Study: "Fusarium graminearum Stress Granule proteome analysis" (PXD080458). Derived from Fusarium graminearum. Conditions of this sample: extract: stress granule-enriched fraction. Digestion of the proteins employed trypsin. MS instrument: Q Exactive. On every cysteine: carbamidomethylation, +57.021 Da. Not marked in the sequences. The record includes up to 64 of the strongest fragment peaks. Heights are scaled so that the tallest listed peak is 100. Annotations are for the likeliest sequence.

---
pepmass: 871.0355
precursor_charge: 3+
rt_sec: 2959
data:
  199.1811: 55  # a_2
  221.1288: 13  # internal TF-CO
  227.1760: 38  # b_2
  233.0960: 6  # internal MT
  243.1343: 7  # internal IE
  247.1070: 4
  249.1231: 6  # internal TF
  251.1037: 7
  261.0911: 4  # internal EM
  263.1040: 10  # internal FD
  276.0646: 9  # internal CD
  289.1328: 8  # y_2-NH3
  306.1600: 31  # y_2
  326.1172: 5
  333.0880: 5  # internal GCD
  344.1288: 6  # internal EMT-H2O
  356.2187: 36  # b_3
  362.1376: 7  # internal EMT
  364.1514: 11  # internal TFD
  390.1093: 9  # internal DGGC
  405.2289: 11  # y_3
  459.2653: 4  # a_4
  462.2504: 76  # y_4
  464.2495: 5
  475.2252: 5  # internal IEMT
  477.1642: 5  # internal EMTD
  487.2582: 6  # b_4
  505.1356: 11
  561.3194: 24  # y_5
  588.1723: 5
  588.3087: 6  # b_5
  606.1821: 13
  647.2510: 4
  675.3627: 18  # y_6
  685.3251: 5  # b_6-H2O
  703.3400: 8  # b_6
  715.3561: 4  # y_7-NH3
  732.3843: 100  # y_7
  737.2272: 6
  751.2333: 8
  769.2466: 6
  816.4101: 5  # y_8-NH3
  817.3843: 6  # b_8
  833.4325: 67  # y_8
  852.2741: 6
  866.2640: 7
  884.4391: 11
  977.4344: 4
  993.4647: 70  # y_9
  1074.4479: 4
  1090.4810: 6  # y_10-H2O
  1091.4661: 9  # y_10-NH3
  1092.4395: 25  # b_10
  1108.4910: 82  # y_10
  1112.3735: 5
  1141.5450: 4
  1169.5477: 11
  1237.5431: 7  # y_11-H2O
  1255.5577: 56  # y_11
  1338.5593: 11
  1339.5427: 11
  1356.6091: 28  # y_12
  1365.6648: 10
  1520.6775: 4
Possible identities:
1) LIEMTDGGCDYTFDCTGNVGVMR (confidence 99%)
Elemental formula: C107H167N29O39S4
Calculated monoisotopic mass: 2610.0859 Da
Precursor mass error: -0.5 ppm
Share of listed intensity explained: 85%
Bonds covered: 18 of 22
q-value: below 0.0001
Neutral mass: 2610.085 Da
Residues whose order the peaks leave open: C9-D10, M22-R23